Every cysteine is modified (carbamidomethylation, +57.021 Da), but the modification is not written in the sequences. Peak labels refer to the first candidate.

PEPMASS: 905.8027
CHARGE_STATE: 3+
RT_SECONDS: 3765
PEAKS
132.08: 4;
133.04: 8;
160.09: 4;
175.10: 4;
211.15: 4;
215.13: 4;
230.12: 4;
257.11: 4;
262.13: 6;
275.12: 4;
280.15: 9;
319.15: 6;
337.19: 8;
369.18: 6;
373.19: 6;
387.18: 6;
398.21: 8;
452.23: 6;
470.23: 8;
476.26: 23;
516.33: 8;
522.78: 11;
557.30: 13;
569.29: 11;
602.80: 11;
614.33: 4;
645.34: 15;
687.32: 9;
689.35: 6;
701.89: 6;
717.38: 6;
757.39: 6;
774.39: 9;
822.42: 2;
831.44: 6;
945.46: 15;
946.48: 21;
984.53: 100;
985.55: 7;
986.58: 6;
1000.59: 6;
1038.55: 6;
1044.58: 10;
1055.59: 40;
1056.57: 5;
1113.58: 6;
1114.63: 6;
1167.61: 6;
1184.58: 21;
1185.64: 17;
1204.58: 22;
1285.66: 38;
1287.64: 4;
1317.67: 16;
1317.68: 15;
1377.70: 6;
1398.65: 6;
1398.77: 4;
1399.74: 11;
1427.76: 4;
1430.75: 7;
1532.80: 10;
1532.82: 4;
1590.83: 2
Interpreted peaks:
774.39  y6
984.53  y8 +PL
1055.59  y9 +A
1285.66  y11 +TE
1398.77  y12 +I
476.26  b5
717.38  b8 +PGS
522.78  b11²⁺ +LDV
1204.58  b12 +C
602.80  b12²⁺
1317.67  b13 +L
1430.75  b14 +I
1038.55  y9-NH3
1167.61  y10-NH3
262.13  b3-H2O
757.39  b15-H2O²⁺
211.15  PL internal
373.19  VCL internal
470.23  PGSLD internal
569.29  PGSLDV internal
Peptide candidates:
#1 AAHPVPGSLDVCLITEAPLEEVIER	good, 90%
Formula: C119H195N31O39S | Precursor error: -3.2 ppm | Share of listed intensity explained: 51% | Bonds covered: 9 of 24 | Precursor neutral mass: 2714.386 Da

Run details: Enzyme used for proteolysis: trypsin.